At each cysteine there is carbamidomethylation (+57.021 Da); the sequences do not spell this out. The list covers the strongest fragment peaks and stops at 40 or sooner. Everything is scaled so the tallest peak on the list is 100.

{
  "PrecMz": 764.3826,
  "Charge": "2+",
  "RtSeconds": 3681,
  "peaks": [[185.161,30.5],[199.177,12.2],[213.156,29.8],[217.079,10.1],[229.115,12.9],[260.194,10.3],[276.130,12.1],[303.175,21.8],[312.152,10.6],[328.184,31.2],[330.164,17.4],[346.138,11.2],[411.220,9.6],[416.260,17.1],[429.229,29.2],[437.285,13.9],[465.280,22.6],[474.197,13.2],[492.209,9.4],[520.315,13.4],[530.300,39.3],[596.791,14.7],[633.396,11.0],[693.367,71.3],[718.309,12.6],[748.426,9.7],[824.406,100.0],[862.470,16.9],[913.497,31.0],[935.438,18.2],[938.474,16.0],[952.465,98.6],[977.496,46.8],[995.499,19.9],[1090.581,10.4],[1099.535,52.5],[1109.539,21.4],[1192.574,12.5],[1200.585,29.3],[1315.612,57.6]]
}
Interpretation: VLDTFQMYNIGAR (99%)
PTMs: none
Calculated monoisotopic mass: 1526.7551 Da
Mass error: -2.9 ppm
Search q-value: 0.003
Termini: one end was not made by the enzyme
Fragment matches: 185.161 a2, 213.156 b2, 217.079 internal-DT, 303.175 y3, 312.152 internal-LDT-18, 328.184 b3, 330.164 internal-LDT, 411.220 b4-18, 416.260 y4, 429.229 b4, 492.209 internal-DTFQ, 530.300 y5, 693.367 y6, 824.406 y7, 935.438 y8-17, 952.465 y8, 1099.535 y9, 1200.585 y10, 1315.612 y11

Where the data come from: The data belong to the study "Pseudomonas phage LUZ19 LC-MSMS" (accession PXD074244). Taxonomy: Pseudomonas phage LUZ19. Protease used: trypsin. MS/MS acquired on impact II.